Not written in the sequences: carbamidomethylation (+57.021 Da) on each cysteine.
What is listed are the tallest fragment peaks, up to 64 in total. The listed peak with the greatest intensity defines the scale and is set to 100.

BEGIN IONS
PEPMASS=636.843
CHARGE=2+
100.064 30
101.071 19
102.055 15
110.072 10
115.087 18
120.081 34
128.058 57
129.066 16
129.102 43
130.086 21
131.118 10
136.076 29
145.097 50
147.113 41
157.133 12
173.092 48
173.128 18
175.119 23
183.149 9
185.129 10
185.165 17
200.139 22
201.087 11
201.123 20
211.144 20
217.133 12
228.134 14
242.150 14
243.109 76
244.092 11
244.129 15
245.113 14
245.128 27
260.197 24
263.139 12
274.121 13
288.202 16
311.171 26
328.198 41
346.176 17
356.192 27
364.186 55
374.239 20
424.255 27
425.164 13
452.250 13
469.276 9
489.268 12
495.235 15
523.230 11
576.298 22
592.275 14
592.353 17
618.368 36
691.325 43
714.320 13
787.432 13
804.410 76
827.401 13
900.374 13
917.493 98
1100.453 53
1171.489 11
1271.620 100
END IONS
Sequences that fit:
1. AGNILIDSDGAVK (very strong, 99%)
PTMs: none; Bonds covered: 9 of 12; Measured neutral mass: 1271.671 Da; Order not shown by the fragments: A1-G2, G10-V12
Explained peaks:
ion	m/z
a2	101.071
b2	129.066
y1-H2O	129.102
y1-NH3	130.086
y1	147.113
internal-GAV	228.134
b3	243.109
internal-DGA	244.092
a4	328.198
b4	356.192
y4	374.239
b5-NH3	452.250
b5	469.276
y5	489.268
y6	576.298
y7	691.325
y8	804.410
y9	917.493

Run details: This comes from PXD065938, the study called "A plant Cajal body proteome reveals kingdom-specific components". Material from Nicotiana benthamiana was analysed. Recorded for this sample: material: leaf; extract: streptavidin-enriched biotinylated proteins; treatment: biotin labelling; method: Q Exactive HF, top7; pooled peak list. Proteolysis was carried out with trypsin. These are deconvoluted peaks, so an ion of higher charge, the precursor included, can appear at its 1+ m/z.